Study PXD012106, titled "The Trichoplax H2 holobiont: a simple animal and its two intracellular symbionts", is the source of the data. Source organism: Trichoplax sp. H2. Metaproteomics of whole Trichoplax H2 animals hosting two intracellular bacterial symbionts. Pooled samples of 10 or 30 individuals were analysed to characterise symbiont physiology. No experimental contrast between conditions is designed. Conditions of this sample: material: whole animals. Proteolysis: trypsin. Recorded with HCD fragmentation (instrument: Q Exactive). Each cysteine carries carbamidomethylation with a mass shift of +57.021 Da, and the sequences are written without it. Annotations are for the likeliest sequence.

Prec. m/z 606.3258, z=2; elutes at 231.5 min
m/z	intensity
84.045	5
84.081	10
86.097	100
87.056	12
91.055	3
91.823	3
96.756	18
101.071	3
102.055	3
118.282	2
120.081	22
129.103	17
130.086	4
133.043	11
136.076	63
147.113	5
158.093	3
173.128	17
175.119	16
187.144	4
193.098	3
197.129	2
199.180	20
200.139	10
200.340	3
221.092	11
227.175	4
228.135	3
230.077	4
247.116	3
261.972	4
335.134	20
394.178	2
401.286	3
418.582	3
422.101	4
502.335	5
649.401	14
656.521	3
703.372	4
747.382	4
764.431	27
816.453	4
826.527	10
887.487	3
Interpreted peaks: 175.119 (y(1)) | 401.286 (y(3)) | 502.335 (y(4)) | 649.401 (y(5)) | 764.431 (y(6)) | 221.092 (b(2)) | 335.134 (b(3)) | 158.093 (y(1)-NH3) | 193.098 (a(2)) | 199.180 (internal II-CO) | 200.139 (internal NI-CO) | 227.175 (internal II) | 228.135 (internal NI) | 86.097 (L/I immonium) | 87.056 (N immonium) | 120.081 (F immonium) | 136.076 (Y immonium)
Peptide call: YGNIDFTIIR - very high
Mods: none | Chemical formula: C56H86N14O16 | Monoisotopic mass: 1210.6346 Da | Precursor mass error: +2.0 ppm | Share of listed intensity explained: 68% | Bond coverage: 7 of 9 | Protein: Isopropylmalate dehydrogenase-like domain-containing protein (TRIADDRAFT_31316, B3S973) | Residues: 26-35 | Measured neutral mass: 1210.637 Da